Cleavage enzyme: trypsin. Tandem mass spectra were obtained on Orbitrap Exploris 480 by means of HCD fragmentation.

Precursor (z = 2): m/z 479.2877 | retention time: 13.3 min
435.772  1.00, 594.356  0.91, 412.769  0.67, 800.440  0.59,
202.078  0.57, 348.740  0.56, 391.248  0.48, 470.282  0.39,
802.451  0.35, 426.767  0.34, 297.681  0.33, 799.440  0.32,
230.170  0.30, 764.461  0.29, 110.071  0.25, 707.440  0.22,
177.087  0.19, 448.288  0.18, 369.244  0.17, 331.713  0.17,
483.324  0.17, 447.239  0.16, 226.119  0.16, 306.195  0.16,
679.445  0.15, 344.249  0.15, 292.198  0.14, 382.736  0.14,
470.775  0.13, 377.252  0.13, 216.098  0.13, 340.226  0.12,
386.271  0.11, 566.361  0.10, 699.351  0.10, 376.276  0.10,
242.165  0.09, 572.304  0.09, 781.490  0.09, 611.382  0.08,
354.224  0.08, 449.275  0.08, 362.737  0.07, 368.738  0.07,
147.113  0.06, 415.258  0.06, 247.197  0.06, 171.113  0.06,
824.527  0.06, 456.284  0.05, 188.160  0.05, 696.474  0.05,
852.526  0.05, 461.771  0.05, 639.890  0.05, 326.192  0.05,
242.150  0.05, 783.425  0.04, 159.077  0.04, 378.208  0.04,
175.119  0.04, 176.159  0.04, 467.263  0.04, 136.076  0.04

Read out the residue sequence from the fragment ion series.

The precursor's neutral mass is 956.561 Da, given m/z 479.2877 and charge 2+.

From the N-terminus, the b series, with one proton (1.007) as its origin:
b1 386.271: +385.264 = R with the terminal +229.16
b2 483.324: +97.053 = P
b3 611.382: +128.058 = Q
b5 781.490: +170.108 = possibly A + V, or G + L/I
b6 852.526: +71.036 = A
From the final b ion to the full peptide (MH+, water subtracted): 87.03 = S

These singly charged ions give only part of the sequence: [TMT6plex]-RPQ(170.108 Da)AS.

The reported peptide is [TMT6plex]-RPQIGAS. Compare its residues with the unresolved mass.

The gap of 170.108 is IG, calculated 170.106.
Peptide mass: 956.561 Da (calculated).

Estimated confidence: almost certain
Fragment assignments:
594.356: b3-NH3
391.248: b5 2+
470.282: p-H2O 2+
426.767: b6 2+
230.170: tag ion
764.461: b5-NH3
707.440: b4-NH3
177.087: y2
483.324: b2
382.736: b5-NH3 2+
470.775: p-NH3 2+
216.098: y3-H2O
386.271: b1
572.304: y6
781.490: b5
611.382: b3
354.224: b4-NH3 2+
362.737: b4 2+
824.527: a6
852.526: b6
242.150: internal IGA
159.077: y2-H2O
467.263: internal PQIGA